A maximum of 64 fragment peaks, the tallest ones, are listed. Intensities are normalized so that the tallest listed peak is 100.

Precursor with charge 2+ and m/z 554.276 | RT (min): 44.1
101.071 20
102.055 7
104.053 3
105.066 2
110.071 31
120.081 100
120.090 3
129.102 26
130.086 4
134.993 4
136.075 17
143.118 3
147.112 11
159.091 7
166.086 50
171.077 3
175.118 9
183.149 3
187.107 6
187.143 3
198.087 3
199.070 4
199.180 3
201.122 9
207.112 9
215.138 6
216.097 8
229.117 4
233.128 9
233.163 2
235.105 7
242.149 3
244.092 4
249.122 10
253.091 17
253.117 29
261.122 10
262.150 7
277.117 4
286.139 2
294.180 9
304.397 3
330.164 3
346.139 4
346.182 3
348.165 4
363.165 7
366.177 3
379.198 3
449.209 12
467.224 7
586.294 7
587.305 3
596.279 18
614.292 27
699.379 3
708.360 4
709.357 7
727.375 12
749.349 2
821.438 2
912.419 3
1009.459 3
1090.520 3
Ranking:
#1 HDLTFIQSF	99%
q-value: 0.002
Measured neutral mass: 1106.537 Da
Annotation:
101.071 20 imm Q
102.055 7 ?
104.053 3 ?
105.066 2 ?
110.071 31 imm H
120.081 100 imm F
120.090 3 ?
129.102 26 ?
130.086 4 ?
134.993 4 ?
136.075 17 ?
143.118 3 ?
147.112 11 ?
159.091 7 ?
166.086 50 y1
171.077 3 ?
175.118 9 ?
183.149 3 ?
187.107 6 ?
187.143 3 int LT-CO
198.087 3 int QS-H2O
199.070 4 ?
199.180 3 ?
201.122 9 int DL-CO
207.112 9 ?
215.138 6 int LT
216.097 8 int QS
229.117 4 int DL
233.128 9 ?
233.163 2 ?
235.105 7 y2-H2O
242.149 3 int IQ
244.092 4 ?
249.122 10 int TF
253.091 17 b2
253.117 29 y2
261.122 10 ?
262.150 7 ?
277.117 4 ?
286.139 2 ?
294.180 9 ?
304.397 3 ?
330.164 3 int DLT
346.139 4 ?
346.182 3 ?
348.165 4 b3-H2O
363.165 7 y3-H2O
366.177 3 b3
379.198 3 ?
449.209 12 b4-H2O
467.224 7 b4
586.294 7 a5
587.305 3 ?
596.279 18 b5-H2O
614.292 27 b5
699.379 3 a6
708.360 4 ?
709.357 7 ?
727.375 12 b6
749.349 2 ?
821.438 2 ?
912.419 3 ?
1009.459 3 ?
1090.520 3 ?

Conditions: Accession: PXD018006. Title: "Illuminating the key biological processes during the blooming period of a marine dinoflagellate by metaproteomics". This sample is of Prorocentrum donghaiense origin. The sample: material: cells (field phytoplankton); setting: coastal sea, dinoflagellate bloom area; extract: tryptic peptides, high-pH reversed-phase fraction. The protein sample was treated with trypsin for digestion. Mass spectrometer: Q Exactive HF. Fragmentation method: HCD.